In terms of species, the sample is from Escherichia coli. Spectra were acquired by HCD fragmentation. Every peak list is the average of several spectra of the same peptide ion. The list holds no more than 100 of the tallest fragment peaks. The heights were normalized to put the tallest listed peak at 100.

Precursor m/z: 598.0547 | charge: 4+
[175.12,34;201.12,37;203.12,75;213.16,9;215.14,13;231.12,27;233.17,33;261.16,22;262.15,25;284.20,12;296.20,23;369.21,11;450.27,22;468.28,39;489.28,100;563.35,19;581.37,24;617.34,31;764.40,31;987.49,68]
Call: LFEAVGLHDDVVGLC(cam)FQGAVSR
Confidence in the match: strong
Explained intensity: 37%
Labelled peaks: y1+ at 175.12, a2+ at 233.17, b2+ at 261.16, y2+ at 262.15, y5+ at 489.28, y7+ at 764.40